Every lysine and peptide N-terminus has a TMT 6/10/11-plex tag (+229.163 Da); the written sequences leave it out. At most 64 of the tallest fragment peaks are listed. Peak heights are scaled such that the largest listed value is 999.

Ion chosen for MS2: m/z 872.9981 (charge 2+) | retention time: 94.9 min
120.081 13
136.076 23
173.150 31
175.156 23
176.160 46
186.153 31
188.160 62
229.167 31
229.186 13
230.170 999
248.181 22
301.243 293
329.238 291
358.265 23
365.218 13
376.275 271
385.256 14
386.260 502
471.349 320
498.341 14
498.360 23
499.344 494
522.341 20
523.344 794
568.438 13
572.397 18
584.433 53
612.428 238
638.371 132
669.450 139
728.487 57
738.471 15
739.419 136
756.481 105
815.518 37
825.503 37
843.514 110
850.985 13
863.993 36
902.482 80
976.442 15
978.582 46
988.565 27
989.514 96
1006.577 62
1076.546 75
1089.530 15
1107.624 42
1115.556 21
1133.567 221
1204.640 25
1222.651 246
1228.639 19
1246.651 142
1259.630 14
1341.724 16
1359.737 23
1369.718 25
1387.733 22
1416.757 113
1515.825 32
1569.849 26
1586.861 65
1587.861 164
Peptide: VGILGSSYTDFK
Confidence in the match: very strong, 99%
Alternatives: none
Modified residues: only the fixed ones | Formula: C75[13C]8H131N15[15N]2O23 | Monoisotopic mass: 1743.9813 Da | Share of listed intensity explained: 90% | Protein: TEP1-F (Tep3, Q9NFV6) | Protein positions: 62-73
Peak labels: y_1 376.275; y_2 523.344; y_3 638.371; y_4 739.419; y_5 902.482; y_6 989.514; y_7 1076.546; y_8 1133.567; y_9 1246.651; y_10 1359.737; y_11 1416.757; b_1 329.238; b_2 386.260; b_3 499.344; b_4 612.428; b_5 669.450; b_6 756.481; b_7 843.514; b_8 1006.577; b_9 1107.624; b_10 1222.651; b_11 1369.718; y_8-H2O 1115.556; y_9-H2O 1228.639; y_10-H2O 1341.724; b_6-H2O 738.471; b_7-H2O 825.503; b_8-H2O 988.565; b_10-H2O 1204.640; a_1 301.243; a_2 358.265; a_3 471.349; a_4 584.433; a_6 728.487; a_7 815.518; a_8 978.582; precursor-H2O++ 863.993; immonium F 120.081; immonium Y 136.076; intact tag 230.170

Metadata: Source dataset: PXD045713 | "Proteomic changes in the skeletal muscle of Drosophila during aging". Origin (species): Drosophila melanogaster. Conditions of this sample: run type: fraction series; strain: w1118; material: thorax (skeletal muscle), male; mixed conditions: age 1 week and 8 weeks; fraction: 9. Enzyme: trypsin. Spectra were acquired by HCD fragmentation; the instrument was Orbitrap Fusion.